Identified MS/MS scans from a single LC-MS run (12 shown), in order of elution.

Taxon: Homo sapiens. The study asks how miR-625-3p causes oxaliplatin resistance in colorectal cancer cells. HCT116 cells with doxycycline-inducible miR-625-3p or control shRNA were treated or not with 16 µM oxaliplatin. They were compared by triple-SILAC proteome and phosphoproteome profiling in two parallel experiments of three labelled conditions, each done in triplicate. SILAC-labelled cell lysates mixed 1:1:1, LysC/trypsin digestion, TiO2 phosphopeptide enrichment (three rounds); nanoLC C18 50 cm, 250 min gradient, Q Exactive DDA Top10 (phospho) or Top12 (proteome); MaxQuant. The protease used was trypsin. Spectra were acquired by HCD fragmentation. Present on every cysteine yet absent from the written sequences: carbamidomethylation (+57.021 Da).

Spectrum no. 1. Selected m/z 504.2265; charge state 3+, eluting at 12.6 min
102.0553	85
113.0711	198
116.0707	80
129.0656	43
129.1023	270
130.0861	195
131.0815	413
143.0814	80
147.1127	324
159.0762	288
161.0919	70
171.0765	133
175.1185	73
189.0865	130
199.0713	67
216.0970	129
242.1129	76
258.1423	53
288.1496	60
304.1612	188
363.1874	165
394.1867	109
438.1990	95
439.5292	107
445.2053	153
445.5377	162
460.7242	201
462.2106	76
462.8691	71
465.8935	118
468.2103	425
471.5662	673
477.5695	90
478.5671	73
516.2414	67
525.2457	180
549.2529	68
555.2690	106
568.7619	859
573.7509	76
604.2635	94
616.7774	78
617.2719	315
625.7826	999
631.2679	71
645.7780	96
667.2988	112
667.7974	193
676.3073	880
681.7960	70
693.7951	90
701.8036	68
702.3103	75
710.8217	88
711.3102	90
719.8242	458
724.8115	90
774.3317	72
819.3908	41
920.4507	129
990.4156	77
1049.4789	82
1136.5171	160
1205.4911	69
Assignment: ASTNSETNRGESEK picked at isotope +1 [90%]
Elemental formula: C57H96N20O28
From protein: Myelin basic protein (MBP, P02686)
Protein's organism: Homo sapiens
Observed mass: 1509.658 Da (M+1 peak)
Stretches of unproven order: N8-R9, G10-E11, S12-E13
Peak assignments: imm. E 102.06; y1-H2O 129.10; y1-NH3 130.09; a2 131.08; y1 147.11; b2 159.08; int. ST-CO 161.09; int. ST-H2O 171.08; int. ST 189.09; int. TN 216.10; b3-H2O 242.11; y2-H2O 258.14; y3 363.19; y8^2 460.72; y9-H2O^2 516.24; y9^2 525.25; y5 549.25; y10^2 568.76; y11-H2O^2 616.78; y11-NH3^2 617.27; y11^2 625.78; y12-H2O^2 667.30; y12-NH3^2 667.80; y12^2 676.31; y13-H2O^2 710.82; y13-NH3^2 711.31; y13^2 719.82; y7 819.39; y8 920.45; y9 1049.48; y10 1136.52

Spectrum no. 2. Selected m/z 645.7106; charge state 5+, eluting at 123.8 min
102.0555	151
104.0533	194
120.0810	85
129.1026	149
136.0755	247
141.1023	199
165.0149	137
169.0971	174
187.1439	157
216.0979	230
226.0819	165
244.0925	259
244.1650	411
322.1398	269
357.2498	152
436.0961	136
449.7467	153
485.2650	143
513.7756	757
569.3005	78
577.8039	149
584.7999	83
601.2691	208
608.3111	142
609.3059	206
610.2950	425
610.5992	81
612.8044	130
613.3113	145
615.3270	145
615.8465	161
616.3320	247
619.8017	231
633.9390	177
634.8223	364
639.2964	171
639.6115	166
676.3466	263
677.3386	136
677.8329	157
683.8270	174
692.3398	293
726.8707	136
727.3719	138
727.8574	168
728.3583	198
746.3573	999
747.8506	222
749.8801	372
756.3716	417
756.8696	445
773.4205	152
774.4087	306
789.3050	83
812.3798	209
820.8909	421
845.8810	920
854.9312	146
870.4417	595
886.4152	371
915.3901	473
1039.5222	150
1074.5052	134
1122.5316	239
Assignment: RPQYSNPPVQGEVMEGADNQGAGEQGRPVR picked at isotope +1 [85%]; alternatively RPQYSNPPVQ[+0.9840]GEVMEGADNQGAGEQGRPVR [5%]
Elemental formula: C133H211N45O47S
From protein: Y-box-binding protein 1 (YBX1, P67809)
Protein's organism: Homo sapiens
Observed mass: 3223.517 Da (M+1 peak)
Stretches of unproven order: R1-N6, P7-V9, Q10-G11, G23-R30
Peak assignments for the first candidate: imm. E 102.06; imm. M 104.05; imm. Y 136.08; int. GAD 244.09; y8^2 449.75; y9^2 485.27; y10^2 513.78; y11^2 577.80; b11^2 612.80; b11^2 iso1 613.31; y12^2 634.82; b12^2 677.34; y13-NH3^2 683.83; y13^2 692.34; b13^2 726.87; b13^2 iso1 727.37; y14^2 727.86; y14^2 iso1 728.36; b6 746.36; y15-NH3^2 747.85; y15^2 756.37; y15^2 iso1 756.87; y16-NH3^2 812.38; y16^2 820.89; y17^2 886.42; b9 1039.52

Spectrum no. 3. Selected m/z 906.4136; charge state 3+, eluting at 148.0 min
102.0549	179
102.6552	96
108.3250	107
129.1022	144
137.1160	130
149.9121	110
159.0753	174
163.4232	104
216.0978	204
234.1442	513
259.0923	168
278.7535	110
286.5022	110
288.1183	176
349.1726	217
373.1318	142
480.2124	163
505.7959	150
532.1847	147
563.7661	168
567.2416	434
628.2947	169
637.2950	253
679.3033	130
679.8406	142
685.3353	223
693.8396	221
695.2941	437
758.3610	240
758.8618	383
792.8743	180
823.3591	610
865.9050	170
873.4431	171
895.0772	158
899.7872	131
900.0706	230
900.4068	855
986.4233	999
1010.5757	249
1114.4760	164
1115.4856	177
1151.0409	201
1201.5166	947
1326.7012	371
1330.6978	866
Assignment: TGEEDKKINEELESQYQQSMDSK picked at isotope +1 [90%]
Elemental formula: C111H178N30O47S
From protein: Small acidic protein (SMAP, O00193)
Protein's organism: Homo sapiens
Observed mass: 2716.219 Da (M+1 peak)
Stretches of unproven order: T1-G2, E4-D5, K6-E11, S22-K23
Peak assignments: imm. E 102.05; y1-H2O 129.10; b2 159.08; int. SQ 216.10; y2 234.14; int. EE 259.09; b3 288.12; y3 349.17; int. NEE 373.13; y4 480.21; b5 532.18; b10-H2O^2 563.77; y5 567.24; b11-H2O^2 628.29; b11^2 637.30; b12-NH3^2 685.34; b12^2 693.84; y6 695.29; b13^2 758.36; b13^2 iso1 758.86; b14-H2O^2 792.87; y7 823.36; b15^2 865.91; p-H2O^3 900.07; p-NH3^3 900.41; y8 986.42; y9 1114.48; y9 iso1 1115.49; y10 1201.52

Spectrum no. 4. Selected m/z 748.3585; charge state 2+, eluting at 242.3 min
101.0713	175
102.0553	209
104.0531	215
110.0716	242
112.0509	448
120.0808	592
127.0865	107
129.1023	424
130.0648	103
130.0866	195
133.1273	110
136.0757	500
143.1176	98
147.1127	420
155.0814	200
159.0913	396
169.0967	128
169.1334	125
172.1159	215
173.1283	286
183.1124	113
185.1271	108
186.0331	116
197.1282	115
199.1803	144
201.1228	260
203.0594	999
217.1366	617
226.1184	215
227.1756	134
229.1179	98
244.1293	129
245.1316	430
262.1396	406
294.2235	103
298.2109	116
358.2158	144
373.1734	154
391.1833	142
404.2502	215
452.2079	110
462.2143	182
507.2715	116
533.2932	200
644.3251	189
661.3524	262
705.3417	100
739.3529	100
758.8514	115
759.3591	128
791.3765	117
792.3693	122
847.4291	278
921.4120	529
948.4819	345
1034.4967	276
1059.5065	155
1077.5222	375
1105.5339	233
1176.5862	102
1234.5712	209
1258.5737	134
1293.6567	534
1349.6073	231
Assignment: [+42.0106]-CLELFSELAEDK [90%]
Elemental formula: C65H102N14O24S
From protein: Heat shock protein HSP 90-beta (HSP90AB1, P08238)
Protein's organism: Homo sapiens
Observed mass: 1494.702 Da
Stretches of unproven order: L2-F5
Peak assignments: imm. E 102.06; imm. F 120.08; y1-H2O 129.10; y1-NH3 130.09; y1 147.11; y2-H2O 244.13; y2 262.14; y3-H2O 373.17; y3 391.18; y4 462.21; p-H2O^2 739.35; y7 791.38; b6 792.37; b7 921.41; b8 1034.50; b9 1105.53; b10 1234.57; y11 1293.66; b11 1349.61

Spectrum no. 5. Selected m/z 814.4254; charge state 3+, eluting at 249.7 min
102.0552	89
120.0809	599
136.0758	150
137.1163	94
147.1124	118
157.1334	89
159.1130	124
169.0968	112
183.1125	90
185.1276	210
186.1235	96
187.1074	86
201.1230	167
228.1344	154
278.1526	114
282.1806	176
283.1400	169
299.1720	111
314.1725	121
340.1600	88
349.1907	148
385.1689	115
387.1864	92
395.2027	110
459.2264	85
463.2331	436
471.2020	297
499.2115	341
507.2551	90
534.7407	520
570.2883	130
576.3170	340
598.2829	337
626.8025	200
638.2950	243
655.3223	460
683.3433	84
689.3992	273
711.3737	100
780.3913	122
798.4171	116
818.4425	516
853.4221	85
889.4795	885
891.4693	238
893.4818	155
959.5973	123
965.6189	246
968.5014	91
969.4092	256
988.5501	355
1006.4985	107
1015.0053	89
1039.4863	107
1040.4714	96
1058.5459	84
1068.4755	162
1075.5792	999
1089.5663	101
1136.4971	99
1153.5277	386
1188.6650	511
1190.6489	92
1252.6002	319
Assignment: LAPANGMPTGENVISVAELINAMK picked at isotope +1 [90%]
Elemental formula: C105H178N28O34S2
From protein: Mitochondrial proton/calcium exchanger protein (LETM1, O95202)
Protein's organism: Homo sapiens
Observed mass: 2440.254 Da (M+1 peak)
Stretches of unproven order: L1-A2, A4-M7, P8-T9, G10-E11
Peak assignments: imm. E 102.06; y1 147.11; a2 157.13; int. SV-CO 159.11; int. AP 169.10; int. IS-H2O 183.11; b2 185.13; int. SV 187.11; int. IS 201.12; int. IN 228.13; y2 278.15; b3 282.18; int. PAN 283.14; int. INA 299.17; int. AEL 314.17; int. PANG 340.16; y3 349.19; int. PTGE 385.17; int. SVAE 387.19; y4 463.23; int. PANGM 471.20; int. PTGEN 499.21; b6-NH3 507.26; y5 576.32; int. PTGENV 598.28; b7-NH3 638.30; b7 655.32; y6 689.40; y7 818.44; b9 853.42; y8 889.48; y9 988.55; b11 1039.49; y10-NH3 1058.55; y10 1075.58; b12-NH3 1136.50; b12 1153.53; y11 1188.67; b13 1252.60

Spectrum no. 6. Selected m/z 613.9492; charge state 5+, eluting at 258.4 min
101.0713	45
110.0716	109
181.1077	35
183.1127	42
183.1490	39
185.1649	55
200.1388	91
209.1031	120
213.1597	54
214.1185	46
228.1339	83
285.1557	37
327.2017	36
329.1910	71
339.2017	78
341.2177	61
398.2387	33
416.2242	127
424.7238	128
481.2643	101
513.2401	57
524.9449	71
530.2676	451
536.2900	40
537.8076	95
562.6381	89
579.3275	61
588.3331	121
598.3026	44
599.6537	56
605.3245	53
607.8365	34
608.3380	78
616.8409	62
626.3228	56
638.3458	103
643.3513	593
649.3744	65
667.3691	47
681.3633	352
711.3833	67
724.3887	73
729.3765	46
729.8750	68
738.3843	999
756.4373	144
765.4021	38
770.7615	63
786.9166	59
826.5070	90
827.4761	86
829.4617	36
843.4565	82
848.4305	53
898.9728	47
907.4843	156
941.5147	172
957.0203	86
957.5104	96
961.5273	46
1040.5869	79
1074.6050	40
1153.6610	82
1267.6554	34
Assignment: HAFEIIHLLTGENPLQVLVNAIINSGPR [90%]
Elemental formula: C139H225N39O39
From protein: Small ribosomal subunit protein uS7 (RPS5, P46782)
Protein's organism: Homo sapiens
Observed mass: 3064.710 Da
Stretches of unproven order: H1-A2, F3-I5, G26-R28
Peak assignments: imm. Q 101.07; imm. H 110.07; a2 181.11; int. VL-CO 185.16; int. QV-CO 200.14; b2 209.10; int. VL 213.16; int. VN 214.12; int. QV 228.13; int. VNA 285.16; int. LVN 327.20; y3 329.19; int. PLQ 339.20; int. LQV 341.22; int. LVNA 398.24; y4 416.22; b7^2 424.72; b8^2 481.26; y5-NH3 513.24; b14^3 524.94; y5 530.27; b9^2 537.81; b15^3 562.64; b10-H2O^2 579.33; b10^2 588.33; b5 598.30; b16^3 605.32; b11-H2O^2 607.84; b11^2 616.84; y6-NH3 626.32; b17^3 638.35; y6 643.35; b12^2 681.36; b6 711.38; b13-H2O^2 729.38; b13-NH3^2 729.88; b13^2 738.38; y7 756.44; b21^3 770.76; b14^2 786.92; y8 827.48; b15^2 843.46; b7 848.43; b16-NH3^2 898.97; b16^2 907.48; y9 941.51; b17^2 957.02; b8 961.53; y10 1040.59; b9 1074.61; y11 1153.66

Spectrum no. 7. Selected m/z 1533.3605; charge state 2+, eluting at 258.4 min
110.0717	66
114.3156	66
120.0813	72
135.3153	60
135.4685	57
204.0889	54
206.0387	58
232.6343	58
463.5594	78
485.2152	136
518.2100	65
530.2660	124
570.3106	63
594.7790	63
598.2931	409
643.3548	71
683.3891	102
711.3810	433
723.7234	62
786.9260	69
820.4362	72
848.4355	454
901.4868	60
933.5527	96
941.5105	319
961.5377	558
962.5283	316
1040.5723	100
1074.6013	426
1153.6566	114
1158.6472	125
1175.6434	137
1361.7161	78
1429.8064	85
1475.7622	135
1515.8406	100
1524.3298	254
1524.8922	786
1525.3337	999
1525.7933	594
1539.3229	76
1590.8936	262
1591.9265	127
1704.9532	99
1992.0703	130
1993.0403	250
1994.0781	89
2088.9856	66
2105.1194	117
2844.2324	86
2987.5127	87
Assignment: HAFEIIHLLTGENPLQVLVNAIINSGPR [90%]
Elemental formula: C139H225N39O39
From protein: Small ribosomal subunit protein uS7 (RPS5, P46782)
Protein's organism: Homo sapiens
Observed mass: 3064.706 Da
Stretches of unproven order: H1-E4, G11-E12, L15-V17, N20-I22, N24-R28
Peak assignments: imm. H 110.07; imm. F 120.08; b4 485.22; y5 530.27; b5 598.29; y6 643.35; b6 711.38; b14^2 786.93; a7 820.44; b7 848.44; y9 941.51; b8 961.54; y10 1040.57; b9 1074.60; y11 1153.66; b10 1175.64; b12 1361.72; b13 1475.76; p-H2O^2 1524.33; y15 1590.89; y16 1704.95; y19 1992.07; y20 2105.12

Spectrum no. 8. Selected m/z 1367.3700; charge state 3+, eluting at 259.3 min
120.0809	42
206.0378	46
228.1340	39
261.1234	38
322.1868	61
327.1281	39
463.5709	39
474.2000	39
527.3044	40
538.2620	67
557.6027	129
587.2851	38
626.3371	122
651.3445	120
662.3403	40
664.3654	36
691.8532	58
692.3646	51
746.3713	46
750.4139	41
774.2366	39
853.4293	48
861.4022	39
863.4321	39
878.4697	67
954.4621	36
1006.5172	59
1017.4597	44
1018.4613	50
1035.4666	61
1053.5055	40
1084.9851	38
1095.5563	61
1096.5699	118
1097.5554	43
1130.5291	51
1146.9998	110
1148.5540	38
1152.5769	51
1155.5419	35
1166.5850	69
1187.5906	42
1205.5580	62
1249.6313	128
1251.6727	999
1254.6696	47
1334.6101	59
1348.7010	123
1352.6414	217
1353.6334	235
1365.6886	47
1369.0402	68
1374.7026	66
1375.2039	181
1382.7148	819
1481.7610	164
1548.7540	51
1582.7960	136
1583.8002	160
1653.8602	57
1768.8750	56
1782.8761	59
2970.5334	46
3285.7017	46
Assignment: IFGAVEEDSSLGFPVGGPGTSLSLEATVMPYLQVLSEFR [90%]
Elemental formula: C186H287N43O59S
From protein: Cysteine--tRNA ligase, cytoplasmic (CARS1, P49589)
Protein's organism: Homo sapiens
Observed mass: 4099.088 Da
Stretches of unproven order: I1-E7, P14-V15, G16-L24, A26-T27, P30-L32, S36-E37, F38-R39
Peak assignments: imm. F 120.08; int. QV 228.13; y4-NH3^2 261.12; y2 322.19; y4 538.26; y10^2 626.34; y5 651.34; y11^2 691.85; b7 746.37; y6 750.41; b8 861.40; y7 878.47; b10-H2O 1017.46; b10-H2O iso1 1018.46; b10 1035.47; b11-H2O 1130.53; b11 1148.55; b12 1205.56; y10 1251.67; b13-H2O 1334.61; b13 1352.64; b13 iso1 1353.63; y11-NH3 1365.69; y26^2 1374.70; y26^2 iso1 1375.20; y11 1382.71; y12 1481.76; b15 1548.75; y14 1653.86; y15 1782.88

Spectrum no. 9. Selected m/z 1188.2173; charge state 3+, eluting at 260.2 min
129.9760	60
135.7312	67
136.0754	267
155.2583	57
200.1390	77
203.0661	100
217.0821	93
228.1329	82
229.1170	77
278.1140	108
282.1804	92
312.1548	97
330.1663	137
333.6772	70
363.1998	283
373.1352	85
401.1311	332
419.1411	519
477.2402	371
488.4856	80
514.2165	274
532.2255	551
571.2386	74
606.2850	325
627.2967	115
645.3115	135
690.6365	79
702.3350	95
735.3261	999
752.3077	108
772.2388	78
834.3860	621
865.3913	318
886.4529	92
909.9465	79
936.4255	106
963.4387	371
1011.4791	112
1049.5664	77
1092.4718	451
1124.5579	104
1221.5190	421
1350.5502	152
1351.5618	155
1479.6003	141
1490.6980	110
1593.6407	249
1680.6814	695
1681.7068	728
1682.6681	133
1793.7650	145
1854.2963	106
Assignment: SDSEIIGYALDTLYNIISNEEEEEVEENSTR picked at isotope +1 [90%]
Elemental formula: C150H233N37O63
From protein: General vesicular transport factor p115 (USO1, O60763)
Protein's organism: Homo sapiens
Observed mass: 3561.630 Da (M+1 peak)
Stretches of unproven order: S1-D2, S3-E4, L10-I16, S29-R31
Peak assignments: imm. Y 136.08; int. NI-CO 200.14; b2 203.07; int. SE 217.08; int. NI 228.13; int. LD 229.12; int. YN 278.11; int. SEI-H2O 312.15; int. SEI 330.17; y3 363.20; int. NEE 373.14; b4-H2O 401.13; b4 419.14; y4 477.24; b5-H2O 514.22; b5 532.23; y5 606.29; b6-H2O 627.30; b6 645.31; b7 702.34; y6 735.33; y7 834.39; b8 865.39; b9 936.43; y8 963.44; y9 1092.47; y10 1221.52; y11 1350.55; y11 iso1 1351.56; y12 1479.60; y13 1593.64; y14 1680.68; y15 1793.77

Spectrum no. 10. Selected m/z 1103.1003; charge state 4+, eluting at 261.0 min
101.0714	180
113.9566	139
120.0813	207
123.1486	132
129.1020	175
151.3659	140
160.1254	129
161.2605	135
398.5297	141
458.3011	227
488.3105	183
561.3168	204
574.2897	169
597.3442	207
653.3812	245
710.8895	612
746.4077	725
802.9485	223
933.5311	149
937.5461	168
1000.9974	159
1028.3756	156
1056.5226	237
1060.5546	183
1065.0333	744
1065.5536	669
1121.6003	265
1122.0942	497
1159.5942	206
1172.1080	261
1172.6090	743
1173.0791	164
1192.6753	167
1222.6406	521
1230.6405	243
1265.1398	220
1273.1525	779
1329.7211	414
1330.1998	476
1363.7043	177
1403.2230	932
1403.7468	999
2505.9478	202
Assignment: KPQVVQALQEAIDAIFLTTTLQNISEDVLAVMDNKNPTIK [90%]
Elemental formula: C195H326N50O63S
From protein: Cytoskeleton-associated protein 5 (CKAP5, Q14008)
Protein's organism: Homo sapiens
Observed mass: 4408.372 Da
Stretches of unproven order: K1-E10, N23-L29, M32-N36, P37-K40
Peak assignments: imm. Q 101.07; imm. F 120.08; y1-H2O 129.10; y4 458.30; b10^2 561.32; b12^2 653.38; b13^2 710.89; b14^2 746.41; b15^2 802.95; y18^2 1001.00; y19-NH3^2 1056.52; y9 1060.55; y19^2 1065.03; y20^2 1121.60; y20^2 iso1 1122.09; y10 1159.59; y21^2 1172.11; b11 1192.68; y22^2 1222.64; y11 1230.64; y23^2 1273.15; y24^2 1329.72; y25^2 1403.22; b13-NH3 1403.75

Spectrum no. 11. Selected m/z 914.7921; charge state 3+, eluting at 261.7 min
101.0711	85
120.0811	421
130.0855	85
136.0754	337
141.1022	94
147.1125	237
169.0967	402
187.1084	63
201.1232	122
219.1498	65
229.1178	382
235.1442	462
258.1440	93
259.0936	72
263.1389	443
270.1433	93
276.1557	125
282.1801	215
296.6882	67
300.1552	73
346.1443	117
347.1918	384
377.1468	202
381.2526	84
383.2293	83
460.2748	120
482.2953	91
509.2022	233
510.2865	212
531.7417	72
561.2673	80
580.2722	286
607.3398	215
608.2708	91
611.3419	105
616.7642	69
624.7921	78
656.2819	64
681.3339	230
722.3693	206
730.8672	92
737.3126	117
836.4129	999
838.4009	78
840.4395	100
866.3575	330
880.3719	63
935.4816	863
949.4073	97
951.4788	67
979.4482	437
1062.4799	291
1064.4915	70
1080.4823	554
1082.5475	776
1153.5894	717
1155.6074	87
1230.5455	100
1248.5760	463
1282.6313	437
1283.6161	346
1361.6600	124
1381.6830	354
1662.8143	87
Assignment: YVMDVEEITPAIVEAFVNDFLAEK [99%]
Elemental formula: C126H192N26O40S
From protein: Nucleoredoxin (NXN, Q6DKJ4)
Protein's organism: Homo sapiens
Observed mass: 2741.354 Da
Stretches of unproven order: Y1-V2, M3-D4, P10-A11
Peak assignments: imm. F 120.08; y1-NH3 130.09; imm. Y 136.08; int. PA-CO 141.10; y1 147.11; int. PA 169.10; int. VE-CO 201.12; int. VE 229.12; a2 235.14; y2-H2O 258.14; int. EE 259.09; b2 263.14; int. TPA 270.14; y2 276.16; int. PAI 282.18; int. VEA 300.16; int. VMD 346.14; y3 347.19; int. NDF 377.15; int. ITPA 383.23; y4 460.27; b4 509.20; int. PAIVE 510.29; y5 607.34; b5 608.27; y6 722.37; b6 737.31; y7 836.41; b7 866.36; y8 935.48; b8 979.45; b9-H2O 1062.48; b9 1080.48; y9 1082.55; y10 1153.59; b11 1248.58; y11 1282.63; b12 1361.66; y12 1381.68

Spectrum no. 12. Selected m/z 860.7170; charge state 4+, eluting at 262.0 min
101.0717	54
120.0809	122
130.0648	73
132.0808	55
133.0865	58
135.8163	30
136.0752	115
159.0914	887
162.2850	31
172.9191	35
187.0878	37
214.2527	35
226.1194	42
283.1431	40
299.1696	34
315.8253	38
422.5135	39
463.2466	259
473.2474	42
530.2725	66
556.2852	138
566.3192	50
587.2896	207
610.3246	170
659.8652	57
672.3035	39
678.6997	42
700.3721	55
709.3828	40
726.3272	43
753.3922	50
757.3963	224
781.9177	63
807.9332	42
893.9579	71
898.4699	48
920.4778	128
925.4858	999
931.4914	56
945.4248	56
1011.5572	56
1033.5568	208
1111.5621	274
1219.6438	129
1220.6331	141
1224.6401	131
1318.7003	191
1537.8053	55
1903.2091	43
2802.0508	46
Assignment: LPALEQGPGGLWVWGATAVAQLLWPAGLGGPGGSR [90%]
Elemental formula: C160H243N43O42
From protein: Valine--tRNA ligase (VARS1, P26640)
Protein's organism: Homo sapiens
Observed mass: 3438.839 Da
Stretches of unproven order: L1-G7, P8-G10, W14-L22, P25-A26, P31-R35
Peak assignments: imm. Q 101.07; imm. W 159.09; int. PAG 226.12; int. VAQ 299.17; y11^2 463.25; y5 473.25; y6 530.27; y12^2 556.29; y7 587.29; y8 700.37; b7 709.38; y9 757.40; b10 920.48; y11 925.49; y20-NH3^2 931.49; b11 1033.56; y12 1111.56; b12 1219.64; y13 1224.64; b13 1318.70